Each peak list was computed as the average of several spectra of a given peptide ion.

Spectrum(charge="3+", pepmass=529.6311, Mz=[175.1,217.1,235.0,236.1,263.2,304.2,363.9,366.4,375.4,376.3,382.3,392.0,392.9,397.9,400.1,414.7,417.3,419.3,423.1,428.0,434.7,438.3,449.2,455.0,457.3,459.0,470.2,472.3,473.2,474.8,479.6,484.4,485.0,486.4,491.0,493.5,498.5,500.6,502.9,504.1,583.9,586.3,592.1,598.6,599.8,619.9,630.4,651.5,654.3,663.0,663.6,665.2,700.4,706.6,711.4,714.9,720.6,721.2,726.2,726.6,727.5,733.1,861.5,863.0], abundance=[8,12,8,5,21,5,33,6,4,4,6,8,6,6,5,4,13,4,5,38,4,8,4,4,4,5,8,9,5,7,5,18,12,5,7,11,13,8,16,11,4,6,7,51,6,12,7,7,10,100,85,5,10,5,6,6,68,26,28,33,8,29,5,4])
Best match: FDEEVIKPVLLER [almost certain, 99%]
Cleavages seen: 9 of 12
Protein: Uncharacterized Na(+)/H(+) antiporter C15A10.06 (SPAC15A10.06, O13726)
Species: Schizosaccharomyces pombe
Peak identities: {"y1+": 175.1, "y2+": 304.2, "y3+": 417.3, "y6+": 726.6, "y6++": 363.9, "y7++": 428.0, "y8++": 484.4, "y10++": 598.6, "y11++": 663.0, "y12++": 720.6, "b2+": 263.2, "b3+": 392.0, "b6+": 733.1, "b7+": 861.5, "a2+": 235.0, "y6+ iso1": 727.5}

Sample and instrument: This one is from Schizosaccharomyces pombe. Ion dissociation was performed by CID. Fragment tolerance: 0.5 m/z.